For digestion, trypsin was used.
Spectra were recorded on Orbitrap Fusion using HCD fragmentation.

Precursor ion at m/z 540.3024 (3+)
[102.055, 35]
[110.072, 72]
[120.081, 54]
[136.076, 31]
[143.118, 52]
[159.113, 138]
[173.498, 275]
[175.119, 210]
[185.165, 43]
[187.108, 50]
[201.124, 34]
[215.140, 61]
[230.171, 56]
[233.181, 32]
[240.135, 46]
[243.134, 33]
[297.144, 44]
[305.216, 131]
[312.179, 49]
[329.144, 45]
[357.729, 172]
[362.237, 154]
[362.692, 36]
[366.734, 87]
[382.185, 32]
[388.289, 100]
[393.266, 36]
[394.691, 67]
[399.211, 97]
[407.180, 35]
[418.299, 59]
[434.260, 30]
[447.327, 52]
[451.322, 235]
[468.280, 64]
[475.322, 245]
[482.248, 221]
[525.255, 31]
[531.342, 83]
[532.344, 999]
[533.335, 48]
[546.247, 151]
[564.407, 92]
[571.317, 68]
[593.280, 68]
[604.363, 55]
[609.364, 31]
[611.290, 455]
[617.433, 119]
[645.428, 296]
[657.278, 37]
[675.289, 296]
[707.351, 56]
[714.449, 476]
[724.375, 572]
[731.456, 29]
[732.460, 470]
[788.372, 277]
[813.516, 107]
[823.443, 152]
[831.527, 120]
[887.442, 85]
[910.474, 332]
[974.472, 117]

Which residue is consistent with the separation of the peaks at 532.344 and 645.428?
The gap equals 113.084 and corresponds to leucine or isoleucine (L/I), which has a residue mass of 113.084.

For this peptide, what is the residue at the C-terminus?
R (arginine).

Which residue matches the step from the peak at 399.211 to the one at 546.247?
The interval measures 147.036 and matches methionine (M) with oxidation, residue mass 147.035.

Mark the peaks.
y1 175.119; y2 312.179; y3 399.211; y4 546.247; y5 675.289; y6 788.372; y6++ 394.691; y7 887.442; y8 974.472; b1 362.237; b2 475.322; b3 532.344; b4 645.428; b5 732.460; b6 831.527; y3-NH3 382.185; y4-CH4SO 482.248; y5-CH4SO 611.290; y5-H2O 657.278; y5-H2O++ 329.144; y6-CH4SO 724.375; y6-CH4SO++ 362.692; y7-CH4SO 823.443; y8-CH4SO 910.474; b5-H2O 714.449; b6-H2O 813.516; a2 447.327; a4 617.433; internal-SV-CO 159.113; internal-SV 187.108; internal-IS 201.124; internal-LE-CO 215.140; internal-LE 243.134; Imm-E 102.055; Imm-H 110.072; cleaved tag 305.216

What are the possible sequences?
[TMTpro]-GLGISVLEM[Oxidation]SHR (confident, 99%)

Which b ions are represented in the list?
b1, b2, b3, b4, b5 and b6.